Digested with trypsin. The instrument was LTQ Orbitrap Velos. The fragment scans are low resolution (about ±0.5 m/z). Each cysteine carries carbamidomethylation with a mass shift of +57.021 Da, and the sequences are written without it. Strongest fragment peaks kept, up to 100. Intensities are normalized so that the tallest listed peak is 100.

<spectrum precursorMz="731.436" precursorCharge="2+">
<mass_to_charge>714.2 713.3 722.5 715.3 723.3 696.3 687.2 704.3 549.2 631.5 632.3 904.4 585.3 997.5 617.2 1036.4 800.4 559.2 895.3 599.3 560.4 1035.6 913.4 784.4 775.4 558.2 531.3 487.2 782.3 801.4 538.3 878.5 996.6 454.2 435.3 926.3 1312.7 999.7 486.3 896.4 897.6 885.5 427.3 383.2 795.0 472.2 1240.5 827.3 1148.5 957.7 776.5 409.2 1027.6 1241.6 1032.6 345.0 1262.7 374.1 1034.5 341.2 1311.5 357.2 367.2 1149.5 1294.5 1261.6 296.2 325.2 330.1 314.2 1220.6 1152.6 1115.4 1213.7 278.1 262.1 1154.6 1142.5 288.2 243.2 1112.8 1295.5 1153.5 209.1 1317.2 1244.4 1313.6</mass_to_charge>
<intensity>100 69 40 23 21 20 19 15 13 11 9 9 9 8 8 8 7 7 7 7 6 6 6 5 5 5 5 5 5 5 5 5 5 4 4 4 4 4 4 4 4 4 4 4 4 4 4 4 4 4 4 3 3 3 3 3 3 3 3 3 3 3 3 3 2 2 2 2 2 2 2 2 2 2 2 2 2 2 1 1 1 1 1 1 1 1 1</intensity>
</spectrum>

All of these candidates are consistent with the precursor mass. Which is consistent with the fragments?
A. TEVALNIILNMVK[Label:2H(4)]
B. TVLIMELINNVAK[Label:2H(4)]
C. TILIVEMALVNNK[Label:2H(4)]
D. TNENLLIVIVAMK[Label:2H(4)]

Choice B (TVLIMELINNVAK[Label:2H(4)]). Looking at matched b and y ions, we get 3 for A, 17 for B, 2 for C and 4 for D.

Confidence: near certain, 99%
Marked peaks:
  435.3 y4
  549.2 y5
  775.4 y7
  904.4 y8
  1035.6 y9
  1148.5 y10
  1261.6 y11
  631.5 y11^2
  427.3 b4
  558.2 b5
  687.2 b6
  800.4 b7
  913.4 b8
  1027.6 b9
  1240.5 b11
  1311.5 b12
  531.3 y5-18
  296.2 b3-18
  409.2 b4-18
  782.3 b7-18
  885.5 a8
  722.5 parent-18^2
  801.4 b7 M+1
  1149.5 y10 M+1
  1241.6 b11 M+1